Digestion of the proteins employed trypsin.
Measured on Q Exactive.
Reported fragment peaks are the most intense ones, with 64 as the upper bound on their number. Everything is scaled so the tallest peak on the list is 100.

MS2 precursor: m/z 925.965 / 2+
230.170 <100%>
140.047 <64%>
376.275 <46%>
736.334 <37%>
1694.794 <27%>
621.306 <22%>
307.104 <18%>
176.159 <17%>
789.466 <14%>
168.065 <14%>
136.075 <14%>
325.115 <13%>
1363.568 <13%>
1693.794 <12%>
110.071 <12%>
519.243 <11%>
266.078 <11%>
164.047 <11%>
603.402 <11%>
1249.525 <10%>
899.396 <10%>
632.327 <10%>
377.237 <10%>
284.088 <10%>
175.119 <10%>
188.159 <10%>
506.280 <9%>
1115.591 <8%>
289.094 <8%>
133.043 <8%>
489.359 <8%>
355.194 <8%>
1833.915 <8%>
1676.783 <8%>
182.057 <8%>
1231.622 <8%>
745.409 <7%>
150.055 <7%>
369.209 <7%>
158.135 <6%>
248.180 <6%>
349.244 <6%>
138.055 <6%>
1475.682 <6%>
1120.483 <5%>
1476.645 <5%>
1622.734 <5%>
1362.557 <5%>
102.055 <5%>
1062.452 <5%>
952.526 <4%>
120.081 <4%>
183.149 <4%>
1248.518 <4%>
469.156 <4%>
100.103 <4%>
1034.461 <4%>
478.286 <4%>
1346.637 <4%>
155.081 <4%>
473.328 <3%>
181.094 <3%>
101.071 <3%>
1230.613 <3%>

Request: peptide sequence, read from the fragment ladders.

Precursor neutral mass is 1849.915 Da (m/z 925.965, charge state 2+).

The y series goes from the C-terminus, and its starting value is water plus a proton (19.018):
y1 376.275: +357.257 = K(+229.16)
y2 489.359: +113.084 = L/I
y3 603.402: +114.043 = N
y? 789.466: +186.064 = possibly W, or A + D, or E + G
y? 952.526: +163.060 = Y
y? 1115.591: +163.065 = Y
y? 1230.613: +115.022 = D
Last y -> MH+ (whole peptide): 620.31 = an unread stretch

b series, read from the N-terminus, starting from a proton (1.007):
b1 377.237: +376.230 = F with the terminal +229.16
b2 506.280: +129.043 = E
b3 621.306: +115.026 = D
b4 736.334: +115.028 = D
b5 899.396: +163.062 = Y
b6 1062.452: +163.056 = Y
b? 1248.518: +186.066 = possibly W, or A + D, or E + G
b? 1362.557: +114.039 = N
Last b ion to MH+ minus water: 470.36 = possibly K(+229.16) + L/I

Partial sequence: [TMT6plex]-FEDDYY<186.066>NLK[TMT6plex]. L stands for leucine or isoleucine, which have the same mass.

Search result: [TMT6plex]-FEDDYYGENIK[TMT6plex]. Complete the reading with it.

GE weighs 186.064, for the gap of 186.066.
Its calculated mass is 1849.914 Da, and the precursor gives 1849.915.

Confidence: 99%
Assignments: 230.170 is cleaved tag, 376.275 is y1, 736.334 is b4, 621.306 is b3, 789.466 is y5, 136.075 is immonium Y, 603.402 is y3, 899.396 is b5, 377.237 is b1, 506.280 is b2, 1115.591 is y7, 489.359 is y2, 349.244 is a1, 1362.557 is b9, 102.055 is immonium E, 1062.452 is b6, 952.526 is y6, 120.081 is immonium F, 1248.518 is b8, 1034.461 is a6, 478.286 is a2, 1230.613 is y8